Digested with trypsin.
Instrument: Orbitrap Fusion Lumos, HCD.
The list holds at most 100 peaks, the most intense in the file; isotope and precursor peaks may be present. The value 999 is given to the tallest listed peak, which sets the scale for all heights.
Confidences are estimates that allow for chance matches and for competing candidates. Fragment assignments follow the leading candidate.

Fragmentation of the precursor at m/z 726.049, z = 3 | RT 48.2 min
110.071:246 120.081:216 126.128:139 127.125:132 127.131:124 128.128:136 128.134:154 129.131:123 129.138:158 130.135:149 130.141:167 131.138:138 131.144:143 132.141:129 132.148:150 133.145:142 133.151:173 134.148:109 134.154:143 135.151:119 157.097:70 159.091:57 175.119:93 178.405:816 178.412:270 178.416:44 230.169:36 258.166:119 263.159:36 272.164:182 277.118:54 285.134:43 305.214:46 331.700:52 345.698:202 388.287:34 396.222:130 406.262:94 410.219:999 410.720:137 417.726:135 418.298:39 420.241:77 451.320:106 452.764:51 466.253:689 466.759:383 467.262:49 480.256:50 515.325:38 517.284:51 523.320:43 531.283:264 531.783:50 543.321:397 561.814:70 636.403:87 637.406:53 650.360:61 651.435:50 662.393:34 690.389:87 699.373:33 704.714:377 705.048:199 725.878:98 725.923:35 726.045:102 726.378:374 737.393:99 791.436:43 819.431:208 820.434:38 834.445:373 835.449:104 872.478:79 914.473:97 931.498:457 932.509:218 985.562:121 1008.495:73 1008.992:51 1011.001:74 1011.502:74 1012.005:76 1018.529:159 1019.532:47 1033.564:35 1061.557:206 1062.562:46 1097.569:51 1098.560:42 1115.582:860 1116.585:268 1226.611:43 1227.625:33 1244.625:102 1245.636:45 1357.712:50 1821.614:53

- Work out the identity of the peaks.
  110.07 imm. H, 120.08 imm. F, 126.13 reporter, 127.13 reporter, 127.13 reporter, 128.13 reporter, 128.13 reporter, 129.13 reporter, 129.14 reporter, 130.14 reporter, 130.14 reporter, 131.14 reporter, 131.14 reporter, 132.14 reporter, 132.15 reporter, 133.15 reporter, 133.15 reporter, 134.15 reporter, 134.15 reporter, 135.15 reporter, 175.12 y1, 263.16 b2-H2O^2, 272.16 b2^2, 277.12 internal FE, 285.13 internal HF, 305.21 intact tag, 345.70 b3^2, 406.26 b1, 410.22 b4^2, 410.72 b4^2+i, 417.73 y8^2, 466.25 y9^2, 466.76 y9^2+i, 467.26 y9^2+2i, 480.26 y4, 515.33 a2, 531.28 b6^2, 531.78 b6^2+i, 543.32 b2, 650.36 y6, 662.39 a3, 690.39 b3, 726.05 prec^3, 737.39 y7, 791.44 a4, 819.43 b4, 820.43 b4+i, 834.45 y8, 835.45 y8+i, 914.47 y9-NH3, 931.50 y9, 932.51 y9+i, 1018.53 y10, 1019.53 y10+i, 1033.56 a6, 1061.56 b6, 1062.56 b6+i, 1097.57 y11-H2O, 1115.58 y11, 1116.59 y11+i, 1226.61 y12-H2O, 1227.63 y12-H2O+i, 1244.63 y12, 1245.64 y12+i, 1357.71 y13

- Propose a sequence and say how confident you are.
  [+304.2071]-THFELEPSPPSGLGFTR
Probability: 99%
Next best: none close

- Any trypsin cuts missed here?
  The peptide contains none.

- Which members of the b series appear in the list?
  b1, b2, b3, b4 and b6.

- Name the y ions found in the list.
  y1, y4, y6, y7, y8, y9, y10, y11, y12 and y13.